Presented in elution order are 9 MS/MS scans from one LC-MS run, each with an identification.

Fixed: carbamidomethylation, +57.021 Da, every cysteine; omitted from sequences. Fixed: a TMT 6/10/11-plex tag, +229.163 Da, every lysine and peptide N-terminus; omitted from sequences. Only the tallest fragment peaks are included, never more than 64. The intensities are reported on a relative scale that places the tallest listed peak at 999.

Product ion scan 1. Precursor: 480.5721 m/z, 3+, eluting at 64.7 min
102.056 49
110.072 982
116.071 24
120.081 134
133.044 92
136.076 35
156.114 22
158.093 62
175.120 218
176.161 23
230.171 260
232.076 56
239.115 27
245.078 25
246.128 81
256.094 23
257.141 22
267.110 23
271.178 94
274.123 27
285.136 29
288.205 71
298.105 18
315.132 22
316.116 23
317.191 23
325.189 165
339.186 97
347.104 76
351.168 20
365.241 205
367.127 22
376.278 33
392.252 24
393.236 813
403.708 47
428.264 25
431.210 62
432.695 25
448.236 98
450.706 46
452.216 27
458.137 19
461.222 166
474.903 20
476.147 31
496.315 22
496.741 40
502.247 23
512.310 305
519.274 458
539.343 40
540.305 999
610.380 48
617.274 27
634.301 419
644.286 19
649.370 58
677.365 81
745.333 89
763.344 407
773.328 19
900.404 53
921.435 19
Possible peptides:
- YFHEDACIR, 99%
Intensity explained: 92%
Explained peaks: 102.056 immonium E | 110.072 immonium H | 120.081 immonium F | 133.044 immonium C(cam) | 136.076 immonium Y | 158.093 y1-NH3 | 175.120 y1 | 230.171 intact tag | 232.076 int. AC | 239.115 int. HE-CO | 245.078 int. ED | 246.128 int. CI-CO | 257.141 int. FH-CO | 267.110 int. HE | 271.178 y2-NH3 | 274.123 int. CI | 285.136 int. FH | 288.205 y2 | 298.105 int. EDA-H2O | 316.116 int. EDA | 339.186 b3^2 | 347.104 int. DAC | 365.241 a1 | 393.236 b1 | 403.708 b4^2 | 431.210 y3-NH3 | 448.236 y3 | 450.706 y7^2 | 452.216 b5-H2O^2 | 461.222 b5^2 | 476.147 int. EDAC | 496.741 b6^2 | 502.247 y4-NH3 | 512.310 a2 | 519.274 y4 | 540.305 b2 | 617.274 y5-NH3 | 634.301 y5 | 649.370 a3 | 677.365 b3 | 745.333 y6-H2O | 763.344 y6 | 900.404 y7 | 921.435 b5

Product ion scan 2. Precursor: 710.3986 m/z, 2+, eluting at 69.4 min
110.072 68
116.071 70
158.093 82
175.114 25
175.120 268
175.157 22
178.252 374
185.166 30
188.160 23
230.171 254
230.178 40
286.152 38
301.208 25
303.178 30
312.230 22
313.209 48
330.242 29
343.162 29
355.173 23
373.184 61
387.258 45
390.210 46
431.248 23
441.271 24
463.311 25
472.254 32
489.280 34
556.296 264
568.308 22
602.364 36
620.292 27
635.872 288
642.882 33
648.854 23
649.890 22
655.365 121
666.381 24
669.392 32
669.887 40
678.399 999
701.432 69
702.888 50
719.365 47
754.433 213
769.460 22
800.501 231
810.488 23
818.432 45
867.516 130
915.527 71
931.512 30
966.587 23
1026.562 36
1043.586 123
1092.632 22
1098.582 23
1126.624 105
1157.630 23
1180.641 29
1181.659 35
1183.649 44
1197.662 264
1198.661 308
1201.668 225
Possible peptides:
- M[+15.9949]QDVVIVSGAR, 99%
Intensity explained: 57%
Explained peaks: 158.093 y1-NH3 | 175.120 y1 | 230.171 intact tag | 286.152 y3-NH3 | 303.178 y3 | 312.230 int. VVI | 343.162 int. QDV | 373.184 y4-NH3 | 390.210 y4 | 472.254 y5-NH3 | 489.280 y5 | 556.296 b3-CH4SO | 602.364 y6 | 620.292 b3 | 655.365 b4-CH4SO | 678.399 precursor-CH4SO^2 | 701.432 y7 | 719.365 b4 | 754.433 b5-CH4SO | 800.501 y8 | 818.432 b5 | 867.516 b6-CH4SO | 915.527 y9 | 931.512 b6 | 966.587 b7-CH4SO | 1026.562 y10-NH3 | 1043.586 y10

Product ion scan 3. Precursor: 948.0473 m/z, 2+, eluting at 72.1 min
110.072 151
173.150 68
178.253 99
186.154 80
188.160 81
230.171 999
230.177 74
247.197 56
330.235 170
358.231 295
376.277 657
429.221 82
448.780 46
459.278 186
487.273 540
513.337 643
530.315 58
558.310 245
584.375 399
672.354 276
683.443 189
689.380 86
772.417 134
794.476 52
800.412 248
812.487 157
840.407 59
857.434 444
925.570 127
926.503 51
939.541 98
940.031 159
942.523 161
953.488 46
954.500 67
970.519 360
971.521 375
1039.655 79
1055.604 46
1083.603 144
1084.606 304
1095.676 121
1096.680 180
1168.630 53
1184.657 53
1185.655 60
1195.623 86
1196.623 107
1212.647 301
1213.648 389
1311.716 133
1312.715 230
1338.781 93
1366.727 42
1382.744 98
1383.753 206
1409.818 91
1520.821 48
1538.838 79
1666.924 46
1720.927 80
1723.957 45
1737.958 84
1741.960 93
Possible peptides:
- QEANQGLIEVAHK, 99%
Intensity explained: 76%
Explained peaks: 110.072 immonium H | 230.171 intact tag | 330.235 a1 | 358.231 b1 | 376.277 y1 | 459.278 a2 | 487.273 b2 | 513.337 y2 | 530.315 a3 | 558.310 b3 | 584.375 y3 | 672.354 b4 | 683.443 y4 | 772.417 a5 | 794.476 y5-H2O | 800.412 b5 | 812.487 y5 | 840.407 b6-NH3 | 857.434 b6 | 925.570 y6 | 942.523 a7 | 953.488 b7-NH3 | 970.519 b7 | 971.521 b7+i | 1055.604 a8 | 1083.603 b8 | 1095.676 y8 | 1184.657 a9 | 1185.655 a9+i | 1195.623 b9-NH3 | 1196.623 b9-NH3+i | 1212.647 b9 | 1213.648 b9+i | 1311.716 b10 | 1382.744 b11 | 1520.821 y12-NH3

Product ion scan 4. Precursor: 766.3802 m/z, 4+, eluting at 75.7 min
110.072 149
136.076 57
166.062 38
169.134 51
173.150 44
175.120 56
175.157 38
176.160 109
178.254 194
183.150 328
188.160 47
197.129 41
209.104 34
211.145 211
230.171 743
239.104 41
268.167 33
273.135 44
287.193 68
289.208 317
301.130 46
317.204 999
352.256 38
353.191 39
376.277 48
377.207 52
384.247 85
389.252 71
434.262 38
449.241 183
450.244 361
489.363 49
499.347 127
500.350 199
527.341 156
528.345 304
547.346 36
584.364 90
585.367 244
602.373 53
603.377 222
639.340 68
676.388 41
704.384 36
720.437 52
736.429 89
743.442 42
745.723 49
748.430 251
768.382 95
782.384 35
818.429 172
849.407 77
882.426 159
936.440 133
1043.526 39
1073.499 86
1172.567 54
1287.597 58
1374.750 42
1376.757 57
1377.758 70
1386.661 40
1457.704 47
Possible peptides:
- M[+15.9949]YVENVQPVYHAVDVHSSNGSDLTR, 99%
Intensity explained: 27%
Explained peaks: 110.072 immonium H | 136.076 immonium Y | 175.120 y1 | 230.171 intact tag | 377.207 b1 | 389.252 y3 | 639.340 b3 | 704.384 b4-CH4SO | 768.382 b4 | 818.429 b5-CH4SO | 849.407 y8 | 882.426 b5 | 936.440 y9 | 1073.499 y10 | 1172.567 y11 | 1287.597 y12 | 1386.661 y13 | 1457.704 y14

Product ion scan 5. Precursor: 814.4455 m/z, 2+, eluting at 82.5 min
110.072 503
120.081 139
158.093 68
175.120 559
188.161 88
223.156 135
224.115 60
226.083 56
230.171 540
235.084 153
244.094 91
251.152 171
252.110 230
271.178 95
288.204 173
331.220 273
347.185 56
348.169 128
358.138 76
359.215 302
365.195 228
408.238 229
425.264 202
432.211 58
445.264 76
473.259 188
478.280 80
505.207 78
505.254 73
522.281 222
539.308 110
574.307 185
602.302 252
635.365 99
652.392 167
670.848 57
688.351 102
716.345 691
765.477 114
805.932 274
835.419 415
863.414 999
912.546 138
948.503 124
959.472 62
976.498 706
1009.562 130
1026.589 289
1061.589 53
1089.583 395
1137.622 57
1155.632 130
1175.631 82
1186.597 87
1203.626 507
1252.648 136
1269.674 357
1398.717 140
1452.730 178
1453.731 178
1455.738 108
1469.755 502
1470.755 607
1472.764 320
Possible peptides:
- ENENFILNHLR, 99%
Intensity explained: 82%
Explained peaks: 110.072 immonium H | 120.081 immonium F | 158.093 y1-NH3 | 175.120 y1 | 223.156 int. HL-CO | 224.115 int. NH-CO | 226.083 int. NE-H2O | 230.171 intact tag | 244.094 int. NE | 251.152 int. HL | 252.110 int. NH | 271.178 y2-NH3 | 288.204 y2 | 331.220 a1 | 358.138 int. NEN | 359.215 b1 | 365.195 int. LNH | 408.238 y3-NH3 | 425.264 y3 | 445.264 a2 | 473.259 b2 | 478.280 int. ILNH | 505.207 int. NENF | 522.281 y4-NH3 | 539.308 y4 | 574.307 a3 | 602.302 b3 | 635.365 y5-NH3 | 652.392 y5 | 670.848 b9^2 | 688.351 a4 | 716.345 b4 | 765.477 y6 | 805.932 precursor-NH3^2 | 835.419 a5 | 863.414 b5 | 912.546 y7 | 948.503 a6 | 959.472 b6-NH3 | 976.498 b6 | 1009.562 y8-NH3 | 1026.589 y8 | 1061.589 a7 | 1089.583 b7 | 1137.622 y9-H2O | 1155.632 y9 | 1175.631 a8 | 1186.597 b8-NH3 | 1203.626 b8 | 1252.648 y10-NH3 | 1269.674 y10

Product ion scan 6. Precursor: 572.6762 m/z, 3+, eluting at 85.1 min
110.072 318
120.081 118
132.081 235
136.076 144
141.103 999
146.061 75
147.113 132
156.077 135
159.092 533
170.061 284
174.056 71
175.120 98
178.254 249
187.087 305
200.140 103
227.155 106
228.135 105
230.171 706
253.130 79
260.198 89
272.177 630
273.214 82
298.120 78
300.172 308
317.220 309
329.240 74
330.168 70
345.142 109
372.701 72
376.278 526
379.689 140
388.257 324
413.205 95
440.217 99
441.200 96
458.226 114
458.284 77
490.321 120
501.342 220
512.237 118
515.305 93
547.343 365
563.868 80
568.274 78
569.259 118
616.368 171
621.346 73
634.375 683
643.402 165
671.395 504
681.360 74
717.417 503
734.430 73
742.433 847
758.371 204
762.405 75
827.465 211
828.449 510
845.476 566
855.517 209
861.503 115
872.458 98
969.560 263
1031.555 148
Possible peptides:
- VGEGVAINISGNK, 99%
Intensity explained: 33%
Explained peaks: 228.135 int. GVA | 230.171 intact tag | 329.240 b1 | 376.278 y1 | 490.321 y2 | 515.305 b3 | 547.343 y3 | 616.368 y4-H2O | 634.375 y4 | 643.402 a5 | 671.395 b5 | 742.433 b6 | 855.517 b7 | 861.503 y6 | 969.560 b8

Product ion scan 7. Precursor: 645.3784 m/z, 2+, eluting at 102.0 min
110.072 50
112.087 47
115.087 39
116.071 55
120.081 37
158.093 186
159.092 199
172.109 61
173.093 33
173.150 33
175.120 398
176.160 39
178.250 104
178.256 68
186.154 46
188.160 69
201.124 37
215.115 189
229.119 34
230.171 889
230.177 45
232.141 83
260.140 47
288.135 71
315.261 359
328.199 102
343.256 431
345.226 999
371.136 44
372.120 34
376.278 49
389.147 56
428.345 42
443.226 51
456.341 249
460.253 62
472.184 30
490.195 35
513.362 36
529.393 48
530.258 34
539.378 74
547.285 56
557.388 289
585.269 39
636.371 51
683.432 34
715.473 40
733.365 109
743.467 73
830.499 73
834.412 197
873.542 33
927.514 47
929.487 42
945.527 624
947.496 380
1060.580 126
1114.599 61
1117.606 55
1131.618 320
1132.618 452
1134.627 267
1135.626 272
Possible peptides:
- ILTWSDLGR, 99%
Intensity explained: 73%
Explained peaks: 112.087 immonium R-NH3 | 158.093 y1-NH3 | 159.092 immonium W | 175.120 y1 | 201.124 int. DL-CO | 215.115 y2-NH3 | 229.119 int. DL | 230.171 intact tag | 232.141 y2 | 260.140 int. TW-CO | 288.135 int. TW | 315.261 a1 | 328.199 y3-NH3 | 343.256 b1 | 345.226 y3 | 371.136 int. WSD-H2O | 389.147 int. WSD | 428.345 a2 | 443.226 y4-NH3 | 456.341 b2 | 460.253 y4 | 490.195 int. TWSD | 529.393 a3 | 530.258 y5-NH3 | 539.378 b3-H2O | 547.285 y5 | 557.388 b3 | 636.371 precursor-H2O^2 | 715.473 a4 | 733.365 y6 | 743.467 b4 | 830.499 b5 | 834.412 y7 | 927.514 b6-H2O | 929.487 y8-H2O | 945.527 b6 | 947.496 y8

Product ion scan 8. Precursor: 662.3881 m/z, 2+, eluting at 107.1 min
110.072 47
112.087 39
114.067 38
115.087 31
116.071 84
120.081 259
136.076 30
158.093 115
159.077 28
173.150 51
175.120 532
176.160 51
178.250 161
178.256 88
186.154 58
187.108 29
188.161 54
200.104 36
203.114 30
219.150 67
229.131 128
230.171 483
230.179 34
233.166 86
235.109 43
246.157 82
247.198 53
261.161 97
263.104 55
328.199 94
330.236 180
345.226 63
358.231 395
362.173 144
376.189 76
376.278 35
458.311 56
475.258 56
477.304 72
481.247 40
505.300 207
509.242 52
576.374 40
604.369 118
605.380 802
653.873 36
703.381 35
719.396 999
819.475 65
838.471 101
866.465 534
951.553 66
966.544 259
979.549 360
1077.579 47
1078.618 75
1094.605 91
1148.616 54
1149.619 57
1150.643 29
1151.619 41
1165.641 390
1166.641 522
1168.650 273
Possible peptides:
- QFVDFLVAR, 99%
Intensity explained: 73%
Explained peaks: 112.087 immonium R-NH3 | 120.081 immonium F | 158.093 y1-NH3 | 175.120 y1 | 229.131 y2-NH3 | 230.171 intact tag | 233.166 int. FL-CO | 235.109 int. DF-CO | 246.157 y2 | 261.161 int. FL | 263.104 int. DF | 328.199 y3-NH3 | 330.236 a1 | 345.226 y3 | 358.231 b1 | 362.173 int. FVD | 376.189 int. DFL | 458.311 y4 | 475.258 y8-NH3^2 | 477.304 a2 | 505.300 b2 | 509.242 int. FVDF | 576.374 a3 | 604.369 b3 | 605.380 y5 | 653.873 precursor-NH3^2 | 703.381 y6-NH3 | 719.396 b4 | 819.475 y7 | 838.471 a5 | 866.465 b5 | 951.553 a6 | 966.544 y8 | 979.549 b6 | 1078.618 b7

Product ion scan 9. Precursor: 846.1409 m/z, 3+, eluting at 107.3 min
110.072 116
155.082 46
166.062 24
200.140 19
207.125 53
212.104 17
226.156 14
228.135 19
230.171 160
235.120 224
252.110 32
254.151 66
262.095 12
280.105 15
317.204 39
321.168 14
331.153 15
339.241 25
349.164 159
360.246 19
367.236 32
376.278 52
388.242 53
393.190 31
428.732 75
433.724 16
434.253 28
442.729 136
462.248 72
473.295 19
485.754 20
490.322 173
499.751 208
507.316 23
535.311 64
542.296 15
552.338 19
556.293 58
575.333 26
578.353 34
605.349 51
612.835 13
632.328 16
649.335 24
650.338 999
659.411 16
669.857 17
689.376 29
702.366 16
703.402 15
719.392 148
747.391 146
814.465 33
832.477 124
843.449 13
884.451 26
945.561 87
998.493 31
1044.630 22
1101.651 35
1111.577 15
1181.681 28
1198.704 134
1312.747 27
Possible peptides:
- SAFDPHNLLNPGVIINDNK, 99%
Intensity explained: 91%
Explained peaks: 110.072 immonium H | 155.082 int. PG | 200.140 int. NL-CO | 207.125 int. PH-CO | 212.104 int. NP | 228.135 int. NL | 230.171 intact tag | 235.120 int. PH | 252.110 int. HN | 254.151 int. PGV | 317.204 b1 | 349.164 int. PHN | 360.246 a2 | 367.236 int. PGVI | 376.278 y1 | 388.242 b2 | 433.724 b6-H2O^2 | 442.729 b6^2 | 462.248 int. PHNL | 473.295 y2-NH3 | 490.322 y2 | 499.751 b7^2 | 507.316 a3 | 535.311 b3 | 556.293 b8^2 | 575.333 int. PHNLL | 605.349 y3 | 612.835 b9^2 | 632.328 b4-H2O | 650.338 b4 | 669.857 b10^2 | 689.376 int. PHNLLN | 702.366 y4-NH3 | 719.392 y4 | 747.391 b5 | 814.465 y5-H2O | 832.477 y5 | 884.451 b6 | 945.561 y6 | 998.493 b7 | 1044.630 y7 | 1101.651 y8 | 1111.577 b8 | 1181.681 y9-NH3 | 1198.704 y9 | 1312.747 y10

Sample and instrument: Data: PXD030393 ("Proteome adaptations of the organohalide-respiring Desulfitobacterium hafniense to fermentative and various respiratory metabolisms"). Sample from Desulfitobacterium hafniense DCB-2. Proteolytic enzyme: trypsin. Spectra were acquired by HCD fragmentation; the instrument was Orbitrap Fusion Lumos.